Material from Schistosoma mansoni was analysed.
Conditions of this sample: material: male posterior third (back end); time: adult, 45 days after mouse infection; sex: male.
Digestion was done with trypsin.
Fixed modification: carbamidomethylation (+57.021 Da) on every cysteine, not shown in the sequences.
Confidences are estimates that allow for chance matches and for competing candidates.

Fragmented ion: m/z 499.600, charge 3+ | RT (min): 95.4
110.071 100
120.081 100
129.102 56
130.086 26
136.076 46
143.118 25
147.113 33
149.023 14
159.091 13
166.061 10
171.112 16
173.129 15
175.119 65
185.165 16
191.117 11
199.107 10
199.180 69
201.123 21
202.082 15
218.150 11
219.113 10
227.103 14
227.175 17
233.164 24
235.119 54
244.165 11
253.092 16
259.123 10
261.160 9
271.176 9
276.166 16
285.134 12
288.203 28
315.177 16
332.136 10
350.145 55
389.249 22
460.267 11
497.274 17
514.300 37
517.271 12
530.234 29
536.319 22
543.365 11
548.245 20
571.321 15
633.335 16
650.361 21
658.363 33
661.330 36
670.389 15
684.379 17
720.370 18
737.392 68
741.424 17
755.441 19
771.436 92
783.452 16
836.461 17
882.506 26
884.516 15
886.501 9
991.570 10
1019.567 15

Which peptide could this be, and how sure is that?
PHDPTIVSNFLTR
How sure: secure
Other contenders: n/a

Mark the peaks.
110.071 H immonium
120.081 F immonium
171.112 internal-PT-CO
175.119 y1
199.107 internal-PT
202.082 internal-SN
233.164 internal-FL-CO
235.119 b2
253.092 internal-HD
261.160 internal-FL
276.166 y2
332.136 b3-H2O
350.145 b3
389.249 y3
530.234 b5-H2O
536.319 y4
548.245 b5
633.335 y5-NH3
650.361 y5
661.330 b6
720.370 y6-NH3
737.392 y6
836.461 y7

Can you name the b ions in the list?
b2, b3, b5 and b6.

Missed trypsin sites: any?
No.

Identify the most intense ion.
m/z 120.081, ion F immonium, the immonium ion of phenylalanine.

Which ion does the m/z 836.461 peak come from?
That's y7 at m/z 836.461, in other words the last 7 residues (VSNFLTR), charge 1+.